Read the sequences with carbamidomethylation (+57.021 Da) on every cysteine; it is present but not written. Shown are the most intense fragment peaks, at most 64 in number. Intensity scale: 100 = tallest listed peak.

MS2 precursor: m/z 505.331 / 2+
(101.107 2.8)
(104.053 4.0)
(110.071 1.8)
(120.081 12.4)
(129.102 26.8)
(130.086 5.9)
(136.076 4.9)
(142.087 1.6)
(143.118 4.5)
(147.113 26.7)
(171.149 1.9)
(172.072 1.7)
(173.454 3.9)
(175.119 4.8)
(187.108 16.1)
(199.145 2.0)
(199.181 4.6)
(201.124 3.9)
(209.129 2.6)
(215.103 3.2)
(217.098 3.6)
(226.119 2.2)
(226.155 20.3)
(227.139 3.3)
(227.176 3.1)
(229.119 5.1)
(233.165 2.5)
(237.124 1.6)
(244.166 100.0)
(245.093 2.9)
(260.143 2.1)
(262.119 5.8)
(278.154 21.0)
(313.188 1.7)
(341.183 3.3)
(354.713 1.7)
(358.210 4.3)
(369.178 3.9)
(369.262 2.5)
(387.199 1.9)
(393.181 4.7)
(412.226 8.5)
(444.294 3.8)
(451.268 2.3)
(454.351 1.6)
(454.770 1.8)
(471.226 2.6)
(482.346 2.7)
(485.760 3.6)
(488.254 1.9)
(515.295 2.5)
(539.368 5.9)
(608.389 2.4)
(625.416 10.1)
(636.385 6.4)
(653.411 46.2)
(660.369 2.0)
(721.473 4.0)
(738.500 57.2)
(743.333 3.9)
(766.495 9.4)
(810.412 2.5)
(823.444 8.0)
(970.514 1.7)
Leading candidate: RLVIGNIPK
Match confidence: near certain, 99%
Mods: none
Elemental formula: C46H84N14O11
Matched intensity: 63%
Cleavages seen: 6 of 8
From protein: ParB/Sulfiredoxin domain-containing protein (HMPREF0397_1791, D5RF06)
Protein's organism: Fusobacterium nucleatum
Neutral mass: 1008.647 Da
Stretches of unproven order: R1-V3
Matched peaks: 101.11 Imm-K | 129.10 y1-H2O | 130.09 y1-NH3 | 147.11 y1 | 172.07 int(GN) | 226.16 y2-H2O | 227.14 y2-NH3 | 233.17 b4-NH3^2 | 244.17 y2 | 369.26 b3 | 454.35 a4 | 482.35 b4 | 539.37 b5 | 625.42 a6 | 636.39 b6-NH3 | 653.41 b6 | 738.50 a7 | 766.50 b7

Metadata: In terms of species, the sample is from Fusobacterium nucleatum subsp. nucleatum ATCC 23726. Protease for the digest: trypsin. Acquired on Orbitrap Fusion with HCD.